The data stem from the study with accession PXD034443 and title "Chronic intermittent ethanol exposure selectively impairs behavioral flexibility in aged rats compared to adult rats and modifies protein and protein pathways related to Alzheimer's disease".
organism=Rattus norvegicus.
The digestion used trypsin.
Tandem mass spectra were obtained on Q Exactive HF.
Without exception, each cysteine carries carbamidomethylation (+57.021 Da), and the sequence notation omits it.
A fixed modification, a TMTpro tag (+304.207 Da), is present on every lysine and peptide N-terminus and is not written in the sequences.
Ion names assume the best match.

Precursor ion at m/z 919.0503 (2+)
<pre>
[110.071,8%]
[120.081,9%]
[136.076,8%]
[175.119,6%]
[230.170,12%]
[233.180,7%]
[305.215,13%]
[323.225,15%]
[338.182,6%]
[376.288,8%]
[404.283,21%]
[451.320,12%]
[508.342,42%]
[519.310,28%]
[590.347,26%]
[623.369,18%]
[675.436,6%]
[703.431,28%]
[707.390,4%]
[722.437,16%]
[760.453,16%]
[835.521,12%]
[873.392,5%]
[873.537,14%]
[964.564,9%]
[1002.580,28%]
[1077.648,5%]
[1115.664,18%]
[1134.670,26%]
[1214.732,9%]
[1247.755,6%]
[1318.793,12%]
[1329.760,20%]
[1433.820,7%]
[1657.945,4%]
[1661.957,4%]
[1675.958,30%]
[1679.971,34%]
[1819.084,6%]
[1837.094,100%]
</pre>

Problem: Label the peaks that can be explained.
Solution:
- y1+ +K, 451.320
- y2+ +G, 508.342
- y3+ +D, 623.369
- y4+ +V, 722.437
- y5+ +I, 835.521
- y6+ +E, 964.564
- y7+ +L, 1077.648
- y8+ +G, 1134.670
- y9+ +I, 1247.755
- y10+ +A, 1318.793
- y11+ +D, 1433.820
- b1+ +V, 404.283
- b2+ +D, 519.310
- b3+ +A, 590.347
- b4+ +I, 703.431
- b5+ +G, 760.453
- b6+ +L, 873.537
- b7+ +E, 1002.580
- b8+ +I, 1115.664
- b9+ +V, 1214.732
- b10+ +D, 1329.760
- a1+, 376.288
- a4+, 675.436
- precursor+, 1837.094
- intact tag, 305.215

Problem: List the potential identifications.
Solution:
1. VDAIGLEIVDGK - 0.99